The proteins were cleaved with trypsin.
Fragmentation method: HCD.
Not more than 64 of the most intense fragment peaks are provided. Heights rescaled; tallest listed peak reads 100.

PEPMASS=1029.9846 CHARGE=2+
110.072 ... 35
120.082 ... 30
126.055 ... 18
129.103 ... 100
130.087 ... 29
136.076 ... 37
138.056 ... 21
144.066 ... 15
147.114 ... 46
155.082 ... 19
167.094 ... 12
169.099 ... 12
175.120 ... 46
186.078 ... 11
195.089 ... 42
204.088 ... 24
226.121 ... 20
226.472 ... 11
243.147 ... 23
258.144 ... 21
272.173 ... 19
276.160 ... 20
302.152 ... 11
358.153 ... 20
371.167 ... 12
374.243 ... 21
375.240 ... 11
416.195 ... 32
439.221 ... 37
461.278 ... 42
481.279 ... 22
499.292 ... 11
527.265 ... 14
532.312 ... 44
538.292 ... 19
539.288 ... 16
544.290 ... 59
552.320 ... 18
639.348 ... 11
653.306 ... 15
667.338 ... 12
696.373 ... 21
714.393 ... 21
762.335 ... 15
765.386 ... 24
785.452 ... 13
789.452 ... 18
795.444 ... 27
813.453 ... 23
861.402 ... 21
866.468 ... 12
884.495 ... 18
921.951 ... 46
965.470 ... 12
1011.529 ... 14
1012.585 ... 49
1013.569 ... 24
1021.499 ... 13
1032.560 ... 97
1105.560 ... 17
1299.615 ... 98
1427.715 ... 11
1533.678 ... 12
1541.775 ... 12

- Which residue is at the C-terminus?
  It is lysine (K).

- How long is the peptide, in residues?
  It contains 18 residues.

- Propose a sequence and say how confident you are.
  DTPGFNKPAFTSEEVYEK
Confidence in the match: 99%
Competing matches: n/a

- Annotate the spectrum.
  {"120.08": "Imm-F", "129.10": "y1-18", "130.09": "y1-17", "136.08": "Imm-Y", "147.11": "y1", "258.14": "y2-18", "276.16": "y2", "302.15": "int(PGF)", "416.20": "int(PGFN)", "439.22": "y3", "538.29": "y4", "544.29": "int(PGFNK)", "667.34": "y5", "921.95": "y16^2+", "1021.50": "p-17^2+", "1299.62": "y11", "1427.72": "y12", "1541.78": "y13"}

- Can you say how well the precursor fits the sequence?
  Referenced to the computed m/z of 1029.9864, the error is -1.7 ppm.

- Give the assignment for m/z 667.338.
  The peak at m/z 667.338 is y5: the last 5 residues (EVYEK), charge 1+.

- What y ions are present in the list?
  y1, y2, y3, y4, y5, y11, y12, y13 and y16.